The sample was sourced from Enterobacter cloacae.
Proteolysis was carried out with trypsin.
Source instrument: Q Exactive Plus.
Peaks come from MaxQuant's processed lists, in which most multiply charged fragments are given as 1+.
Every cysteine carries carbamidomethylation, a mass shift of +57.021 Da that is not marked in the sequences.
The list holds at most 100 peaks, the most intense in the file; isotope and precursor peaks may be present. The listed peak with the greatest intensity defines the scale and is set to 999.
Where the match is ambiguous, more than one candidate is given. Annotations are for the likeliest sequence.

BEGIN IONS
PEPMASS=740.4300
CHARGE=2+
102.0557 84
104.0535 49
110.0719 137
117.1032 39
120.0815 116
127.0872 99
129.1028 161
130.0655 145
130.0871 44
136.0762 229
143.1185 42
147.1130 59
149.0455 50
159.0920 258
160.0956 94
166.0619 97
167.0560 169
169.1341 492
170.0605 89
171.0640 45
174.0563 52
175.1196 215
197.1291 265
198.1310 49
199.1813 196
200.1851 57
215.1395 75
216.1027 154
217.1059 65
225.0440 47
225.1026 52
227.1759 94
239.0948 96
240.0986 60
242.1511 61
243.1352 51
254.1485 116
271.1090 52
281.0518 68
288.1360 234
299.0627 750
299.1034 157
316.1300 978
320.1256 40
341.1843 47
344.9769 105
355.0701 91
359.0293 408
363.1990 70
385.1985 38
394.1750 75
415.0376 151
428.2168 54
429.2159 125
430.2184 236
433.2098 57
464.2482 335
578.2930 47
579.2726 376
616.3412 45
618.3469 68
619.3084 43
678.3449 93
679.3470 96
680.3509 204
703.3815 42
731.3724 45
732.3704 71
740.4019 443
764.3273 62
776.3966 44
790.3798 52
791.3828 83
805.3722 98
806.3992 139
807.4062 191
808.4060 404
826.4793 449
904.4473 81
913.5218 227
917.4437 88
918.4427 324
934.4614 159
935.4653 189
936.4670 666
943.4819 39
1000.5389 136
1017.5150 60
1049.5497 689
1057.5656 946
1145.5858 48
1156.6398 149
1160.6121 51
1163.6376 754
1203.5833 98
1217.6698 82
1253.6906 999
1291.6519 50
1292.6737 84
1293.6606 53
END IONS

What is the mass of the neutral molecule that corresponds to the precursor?
Multiplying (m/z − 1.00728) by 2 gives a neutral mass of 1478.845 Da.

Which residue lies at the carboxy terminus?
Residue: arginine (R).

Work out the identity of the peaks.
  175.1196 y1
  616.3412 y6
  826.4793 y8
  913.5218 y9
  1000.5389 y10
  1057.5656 y11
  1156.6398 y12
  1253.6906 y13
  227.1759 b2
  618.3469 y13-H2O++
  199.1813 a2
  242.1511 VAA internal
  254.1485 PVG internal
  341.1843 PVGS internal
  428.2168 PVGSS internal
  102.0557 immonium E
  200.1851 a2 13C

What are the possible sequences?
{"LLPVGSSPLEVAAAR": 0.99}

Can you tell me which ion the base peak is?
The peak at m/z 1253.6906 is y13: the last 13 residues (PVGSSPLEVAAAR), charge 1+.

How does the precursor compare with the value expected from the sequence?
The theoretical m/z is 740.4301, which gives an error of -0.2 ppm.